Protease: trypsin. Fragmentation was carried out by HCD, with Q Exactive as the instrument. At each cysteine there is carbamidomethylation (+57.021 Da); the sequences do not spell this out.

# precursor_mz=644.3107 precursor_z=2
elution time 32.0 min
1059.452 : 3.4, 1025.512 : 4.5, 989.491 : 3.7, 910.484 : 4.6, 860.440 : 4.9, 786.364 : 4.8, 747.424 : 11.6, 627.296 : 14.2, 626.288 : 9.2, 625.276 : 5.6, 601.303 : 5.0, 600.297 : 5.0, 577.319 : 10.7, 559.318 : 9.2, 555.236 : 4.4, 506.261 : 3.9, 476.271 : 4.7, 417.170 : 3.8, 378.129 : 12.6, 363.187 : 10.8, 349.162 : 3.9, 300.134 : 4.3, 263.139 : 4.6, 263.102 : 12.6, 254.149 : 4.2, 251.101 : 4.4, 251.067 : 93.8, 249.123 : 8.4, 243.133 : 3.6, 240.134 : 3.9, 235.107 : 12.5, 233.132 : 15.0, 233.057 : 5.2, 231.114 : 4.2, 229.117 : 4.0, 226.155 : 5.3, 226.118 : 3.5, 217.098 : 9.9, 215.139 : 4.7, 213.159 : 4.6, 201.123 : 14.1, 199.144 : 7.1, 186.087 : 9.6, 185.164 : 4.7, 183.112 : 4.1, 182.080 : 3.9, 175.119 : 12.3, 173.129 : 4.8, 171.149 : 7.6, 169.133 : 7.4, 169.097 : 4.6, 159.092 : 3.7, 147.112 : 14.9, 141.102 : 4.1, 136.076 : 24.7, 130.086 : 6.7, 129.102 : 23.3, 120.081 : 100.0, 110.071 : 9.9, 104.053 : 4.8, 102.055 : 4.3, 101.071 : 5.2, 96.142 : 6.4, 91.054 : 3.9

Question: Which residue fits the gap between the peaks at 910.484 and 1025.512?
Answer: With a residue mass of 115.027, aspartate (D) matches the gap of 115.028.

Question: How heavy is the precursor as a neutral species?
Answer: The calculation (m/z − 1.00728) × 2 returns 1286.607 Da.

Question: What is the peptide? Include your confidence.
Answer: FDDYGITLSEK
Probability: 0.99

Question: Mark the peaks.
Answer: 120.081 (Imm-F), 136.076 (Imm-Y), 129.102 (y1-H2O), 147.112 (y1), 378.129 (b3), 263.102 (b2), 235.107 (a2), 747.424 (y7), 363.187 (y3), 577.319 (y5), 130.086 (y1-NH3), 476.271 (y4), 910.484 (y8), 1025.512 (y9), 102.055 (Imm-E)